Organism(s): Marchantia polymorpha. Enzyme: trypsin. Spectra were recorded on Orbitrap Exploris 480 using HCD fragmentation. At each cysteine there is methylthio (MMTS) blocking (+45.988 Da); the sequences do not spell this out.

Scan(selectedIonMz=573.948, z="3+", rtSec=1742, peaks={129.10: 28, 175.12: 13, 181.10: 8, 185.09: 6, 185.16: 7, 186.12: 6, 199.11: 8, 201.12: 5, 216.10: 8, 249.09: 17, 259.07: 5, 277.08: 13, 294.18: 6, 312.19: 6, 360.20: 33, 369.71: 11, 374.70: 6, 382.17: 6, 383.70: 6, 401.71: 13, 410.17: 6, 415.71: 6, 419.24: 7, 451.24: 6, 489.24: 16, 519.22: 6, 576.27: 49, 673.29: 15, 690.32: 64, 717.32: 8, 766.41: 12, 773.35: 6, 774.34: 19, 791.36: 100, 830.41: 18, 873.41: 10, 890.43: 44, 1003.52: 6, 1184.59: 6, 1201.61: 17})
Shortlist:
  M[+15.9949]EGGKPTIVTNSEGQR, secure, 99%
Formula: C69H118N22O27S | Explained intensity: 83% | Cleavages seen: 10 of 15 | From protein: Uncharacterized protein (AXG93_1409s1230, A0A176WKT2) | Protein's organism: Marchantia polymorpha | Residues the ladder does not order: M1-E2, G3-K5, P6-T7, G14-Q15
Matched peaks: 175.12 is y1, 181.10 is int(PT-H2O), 186.12 is int(GK), 199.11 is int(PT), 201.12 is int(VT), 216.10 is int(TN), 249.09 is a2, 259.07 is b2-H2O, 277.08 is b2, 294.18 is int(PTI-H2O), 312.19 is int(PTI), 360.20 is y3, 415.71 is b8²⁺, 489.24 is y4, 519.22 is b5, 576.27 is y5, 673.29 is y6-NH3, 690.32 is y6, 717.32 is b7, 766.41 is b8-CH4SO, 774.34 is y7-NH3, 791.36 is y7, 830.41 is b8, 873.41 is y8-NH3, 890.43 is y8, 1003.52 is y9, 1184.59 is y11-NH3, 1201.61 is y11